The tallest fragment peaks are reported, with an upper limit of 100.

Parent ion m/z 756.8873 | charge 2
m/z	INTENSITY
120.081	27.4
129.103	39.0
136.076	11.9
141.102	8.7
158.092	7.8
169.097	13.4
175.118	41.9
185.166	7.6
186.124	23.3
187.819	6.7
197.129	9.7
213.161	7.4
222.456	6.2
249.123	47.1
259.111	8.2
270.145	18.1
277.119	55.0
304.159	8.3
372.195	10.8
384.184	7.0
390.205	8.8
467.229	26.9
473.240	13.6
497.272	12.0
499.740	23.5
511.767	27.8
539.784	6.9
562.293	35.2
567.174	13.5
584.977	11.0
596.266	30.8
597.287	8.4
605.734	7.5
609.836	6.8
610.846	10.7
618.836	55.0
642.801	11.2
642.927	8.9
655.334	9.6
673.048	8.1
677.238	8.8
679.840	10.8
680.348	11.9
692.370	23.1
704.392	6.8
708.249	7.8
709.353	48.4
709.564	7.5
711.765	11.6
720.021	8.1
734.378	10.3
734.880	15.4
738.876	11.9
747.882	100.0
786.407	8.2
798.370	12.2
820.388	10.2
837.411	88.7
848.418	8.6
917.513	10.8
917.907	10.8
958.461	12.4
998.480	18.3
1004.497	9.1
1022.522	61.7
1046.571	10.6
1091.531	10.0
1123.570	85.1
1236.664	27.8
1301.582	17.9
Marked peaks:
175.118 → y1 +R
304.159 → y2 +E
467.229 → y3 +Y
596.266 → y4 +E
709.353 → y5 +I
837.411 → y6 +Q
1022.522 → y7 +K(+57.02)
511.767 → y7²⁺
1123.570 → y8 +T
562.293 → y8²⁺
1236.664 → y9 +L
618.836 → y9²⁺
692.370 → y10²⁺ +F
277.119 → b2 +EF
390.205 → b3 +L
917.513 → b7
1046.571 → b8 +E
158.092 → y1-NH3
820.388 → y6-NH3
609.836 → y9-H2O²⁺
259.111 → b2-H2O
372.195 → b3-H2O
473.240 → b4-H2O
786.407 → b6-H2O
249.123 → a2
747.882 → parent-H2O²⁺
120.081 → imm. F
136.076 → imm. Y
Proposed sequence: EFLTK(+57.02)QIEYER
Certainty: 90%
Modified residues: carbamidomethylation on K5 | Theoretical neutral mass: 1511.7620 Da | Backbone bonds with an ion: 10 of 10 | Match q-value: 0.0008

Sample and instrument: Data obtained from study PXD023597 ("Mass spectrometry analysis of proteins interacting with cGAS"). Organism of origin: Homo sapiens. The proteins underwent trypsin digestion. Instrument: LTQ Orbitrap Elite; fragmentation: HCD.